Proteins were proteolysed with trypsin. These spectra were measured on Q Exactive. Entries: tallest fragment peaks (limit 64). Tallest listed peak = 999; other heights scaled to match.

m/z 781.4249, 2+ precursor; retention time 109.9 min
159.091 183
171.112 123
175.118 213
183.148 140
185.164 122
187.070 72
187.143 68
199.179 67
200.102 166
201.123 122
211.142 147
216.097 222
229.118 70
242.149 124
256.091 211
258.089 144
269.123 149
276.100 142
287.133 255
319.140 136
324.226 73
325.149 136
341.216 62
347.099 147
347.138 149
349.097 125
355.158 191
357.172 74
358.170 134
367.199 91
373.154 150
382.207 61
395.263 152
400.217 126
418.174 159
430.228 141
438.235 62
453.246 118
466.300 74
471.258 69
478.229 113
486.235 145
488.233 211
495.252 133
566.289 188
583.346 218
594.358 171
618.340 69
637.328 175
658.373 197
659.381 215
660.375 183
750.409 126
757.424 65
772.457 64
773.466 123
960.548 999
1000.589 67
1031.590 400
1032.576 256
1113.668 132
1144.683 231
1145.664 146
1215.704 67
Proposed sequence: MSGAALAPILAAQYGK (near certain)
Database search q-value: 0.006
Specificity: one end was not made by the enzyme
Order not shown by the fragments: M1-G3, P8-I9, Y14-K16
Peak identities:
y3 367.199
y4 495.252
y5 566.289
y6 637.328
y7 750.409
y9 960.548
y10 1031.590
y11 1144.683
y12 1215.704
b3 276.100
b4 347.138
b5 418.174
y4-17 478.229
b3-18 258.089
a4 319.140
int GAA 200.102
int SGA 216.097
int SGAA 287.133
int PIL 324.226
int LAPI 395.263
int PILAA 466.300
int PILAAQ 594.358